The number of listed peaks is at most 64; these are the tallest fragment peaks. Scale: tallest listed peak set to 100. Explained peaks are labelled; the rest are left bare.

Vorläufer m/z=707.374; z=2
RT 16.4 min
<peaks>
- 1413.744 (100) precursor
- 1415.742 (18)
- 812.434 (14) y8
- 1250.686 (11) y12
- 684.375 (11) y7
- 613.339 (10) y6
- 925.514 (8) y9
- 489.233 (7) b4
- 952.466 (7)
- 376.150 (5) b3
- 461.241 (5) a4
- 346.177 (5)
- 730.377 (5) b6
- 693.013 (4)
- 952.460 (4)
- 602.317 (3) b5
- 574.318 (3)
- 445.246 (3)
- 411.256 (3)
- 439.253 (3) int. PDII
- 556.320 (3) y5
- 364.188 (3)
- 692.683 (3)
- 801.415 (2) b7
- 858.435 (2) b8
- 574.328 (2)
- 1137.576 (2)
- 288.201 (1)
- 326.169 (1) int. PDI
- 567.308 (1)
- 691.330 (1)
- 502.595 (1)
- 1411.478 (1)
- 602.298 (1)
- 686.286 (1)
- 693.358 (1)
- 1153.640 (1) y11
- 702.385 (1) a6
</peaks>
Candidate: YPDIIQAGPVGQR
Est. probability: 0.50
Also possible: YPDILQAGPVGQR - 0.50
Mass alone cannot separate the I and L versions.
Neutral mass: 1412.733 Da

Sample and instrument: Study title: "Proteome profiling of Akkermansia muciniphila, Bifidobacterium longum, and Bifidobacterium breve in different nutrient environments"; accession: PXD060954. This one is from Akkermansia muciniphila ATCC BAA-835. Sample conditions: strain: ATCC BAA-835; treatment: monoculture; medium: BHI base medium; material: cell pellet; time: 24 h. The proteins were cleaved with trypsin. Instrument of acquisition: timsTOF Pro.